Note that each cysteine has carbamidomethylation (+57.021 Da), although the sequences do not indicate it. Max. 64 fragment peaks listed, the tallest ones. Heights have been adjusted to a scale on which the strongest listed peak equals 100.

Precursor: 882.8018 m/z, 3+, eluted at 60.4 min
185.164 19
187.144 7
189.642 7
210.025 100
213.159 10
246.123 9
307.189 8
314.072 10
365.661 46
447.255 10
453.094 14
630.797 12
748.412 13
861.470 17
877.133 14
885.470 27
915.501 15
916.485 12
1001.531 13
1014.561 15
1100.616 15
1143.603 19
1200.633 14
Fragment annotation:
m/z 447.255: y4
m/z 748.412: y7
m/z 885.470: y8
m/z 213.159: b2
m/z 915.501: b8
m/z 1014.561: b9
m/z 1143.603: b10
m/z 1200.633: b11
m/z 185.164: a2
m/z 877.133: precursor-NH3+++
Assignment: VINDRFGIVEGLM[Oxidation]TTVHSITATQK [fairly confident, 90%]
Modifications: oxidation on M13 | Elemental formula: C115H192N32O37S | Calculated monoisotopic mass: 2645.3847 Da | Mass error: -0.4 ppm | Intensity explained: 37% | Cleavages seen: 8 of 23 | Precursor neutral mass: 2645.384 Da

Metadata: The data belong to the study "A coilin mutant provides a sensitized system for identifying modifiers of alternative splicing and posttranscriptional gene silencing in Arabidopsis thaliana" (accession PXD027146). Species of origin: Arabidopsis thaliana. The sample: strain: Col-0; material: seedlings; time: 2 weeks old. The enzyme used for digestion was trypsin. The fragmentation method was HCD, and the measurements were made on Q Exactive.